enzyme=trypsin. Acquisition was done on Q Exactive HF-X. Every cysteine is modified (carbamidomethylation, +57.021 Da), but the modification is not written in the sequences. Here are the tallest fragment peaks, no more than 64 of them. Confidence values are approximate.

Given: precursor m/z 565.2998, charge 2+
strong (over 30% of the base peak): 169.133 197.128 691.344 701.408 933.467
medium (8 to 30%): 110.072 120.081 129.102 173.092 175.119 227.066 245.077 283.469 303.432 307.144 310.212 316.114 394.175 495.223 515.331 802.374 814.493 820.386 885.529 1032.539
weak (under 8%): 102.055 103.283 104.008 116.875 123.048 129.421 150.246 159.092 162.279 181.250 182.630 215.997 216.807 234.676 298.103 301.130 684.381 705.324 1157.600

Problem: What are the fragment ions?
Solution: {"y2 +CK": 307.14, "y3 +S": 394.18, "y4 +T": 495.22, "y6 +PV": 691.34, "y7 +E": 820.39, "y8 +L": 933.47, "y9 +V": 1032.54, "b2 +PV": 197.13, "b3 +L": 310.21, "y1-H2O": 129.10, "y7-H2O": 802.37, "a2": 169.13, "immonium E": 102.06}

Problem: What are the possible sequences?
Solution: PVLEPVTSCK - very strong, 99%

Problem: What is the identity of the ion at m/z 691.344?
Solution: The peak at m/z 691.344 is the ion y6, which here means the last 6 residues (PVTSCK), charge 1+.

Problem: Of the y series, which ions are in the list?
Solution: y2, y3, y4, y6, y7, y8 and y9.

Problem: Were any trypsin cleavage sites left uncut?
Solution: The peptide contains none.